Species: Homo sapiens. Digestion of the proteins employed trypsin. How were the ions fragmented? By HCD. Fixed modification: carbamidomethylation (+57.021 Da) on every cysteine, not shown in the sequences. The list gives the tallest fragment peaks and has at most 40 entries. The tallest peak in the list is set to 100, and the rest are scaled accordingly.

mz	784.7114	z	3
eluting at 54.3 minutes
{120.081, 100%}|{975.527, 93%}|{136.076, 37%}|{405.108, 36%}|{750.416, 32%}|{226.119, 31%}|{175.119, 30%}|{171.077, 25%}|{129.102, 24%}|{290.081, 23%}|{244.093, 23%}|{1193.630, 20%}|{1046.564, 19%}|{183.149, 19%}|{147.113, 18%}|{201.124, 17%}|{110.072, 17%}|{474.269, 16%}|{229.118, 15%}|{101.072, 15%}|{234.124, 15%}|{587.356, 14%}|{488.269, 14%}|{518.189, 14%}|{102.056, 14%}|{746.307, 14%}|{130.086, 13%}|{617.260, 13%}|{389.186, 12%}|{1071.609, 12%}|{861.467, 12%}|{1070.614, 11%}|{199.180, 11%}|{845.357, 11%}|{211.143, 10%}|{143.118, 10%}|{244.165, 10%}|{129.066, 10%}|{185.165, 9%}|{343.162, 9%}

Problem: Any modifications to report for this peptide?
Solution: Yes: carbamylation on the N-terminus.

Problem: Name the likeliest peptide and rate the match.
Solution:
1. (carb)-DMDLVEVNEAFAPQYLAVER - 99%

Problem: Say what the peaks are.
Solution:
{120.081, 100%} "imm. F"|{975.527, 93%} "y8"|{136.076, 37%} "imm. Y"|{405.108, 36%} "b3"|{750.416, 32%} "y6"|{226.119, 31%} "PQ internal"|{175.119, 30%} "y1"|{171.077, 25%} "none"|{129.102, 24%} "none"|{290.081, 23%} "b2"|{244.093, 23%} "NE internal"|{1193.630, 20%} "y10"|{1046.564, 19%} "y9"|{183.149, 19%} "none"|{147.113, 18%} "none"|{201.124, 17%} "DL-CO internal"|{110.072, 17%} "none"|{474.269, 16%} "y4"|{229.118, 15%} "DL internal"|{101.072, 15%} "imm. Q"|{234.124, 15%} "none"|{587.356, 14%} "y5"|{488.269, 14%} "y8++"|{518.189, 14%} "b4"|{102.056, 14%} "imm. E"|{746.307, 14%} "b6"|{130.086, 13%} "none"|{617.260, 13%} "b5"|{389.186, 12%} "none"|{1071.609, 12%} "none"|{861.467, 12%} "none"|{1070.614, 11%} "none"|{199.180, 11%} "none"|{845.357, 11%} "none"|{211.143, 10%} "none"|{143.118, 10%} "none"|{244.165, 10%} "none"|{129.066, 10%} "none"|{185.165, 9%} "none"|{343.162, 9%} "EVN internal"

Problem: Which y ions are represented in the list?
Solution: y1, y4, y5, y6, y8, y9 and y10.